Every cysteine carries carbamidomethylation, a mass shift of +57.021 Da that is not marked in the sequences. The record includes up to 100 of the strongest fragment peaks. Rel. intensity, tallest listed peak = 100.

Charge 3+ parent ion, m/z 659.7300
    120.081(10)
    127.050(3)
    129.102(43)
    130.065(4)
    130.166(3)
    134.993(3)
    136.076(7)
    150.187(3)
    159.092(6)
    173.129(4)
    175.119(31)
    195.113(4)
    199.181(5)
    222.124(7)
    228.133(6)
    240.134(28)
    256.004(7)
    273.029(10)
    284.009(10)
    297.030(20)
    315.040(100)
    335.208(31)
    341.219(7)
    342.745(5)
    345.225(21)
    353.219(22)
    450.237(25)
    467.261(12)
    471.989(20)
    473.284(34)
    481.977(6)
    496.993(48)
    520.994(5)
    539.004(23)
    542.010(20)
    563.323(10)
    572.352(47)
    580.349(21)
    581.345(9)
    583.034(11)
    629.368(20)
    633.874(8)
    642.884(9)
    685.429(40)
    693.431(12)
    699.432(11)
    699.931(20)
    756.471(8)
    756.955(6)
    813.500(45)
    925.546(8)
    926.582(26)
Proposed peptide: (pyro)-QKLNLLETKLQLVQGIR
Confidence: 0.99
Modifications: cyclisation to pyroglutamate on the N-terminus
Theoretical neutral mass: 1976.1782 Da
Share of listed intensity explained: 50%
Backbone bonds with an ion: 12 of 16
Source protein: Protein PAT1 homolog 1 (PATL1, Q86TB9)
Protein positions: 754-770
Order taken from the database: Q1-K2, E7-K9, G15-I16
Fragment matches: y1 = 175.119, b2-H2O = 222.124, int. LN = 228.133, b2 = 240.134, b3-H2O = 335.208, int. LNL = 341.219, y3 = 345.225, b3 = 353.219, b4-NH3 = 450.237, b4 = 467.261, y4 = 473.284, b5-NH3 = 563.323, y5 = 572.352, b5 = 580.349, y11-H2O++ = 633.874, y11++ = 642.884, y6 = 685.429, b6 = 693.431, y12++ = 699.432, y7 = 813.500, y8 = 926.582

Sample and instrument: Organism(s): Homo sapiens. Proteins were proteolysed with trypsin. Fragmentation technique: HCD.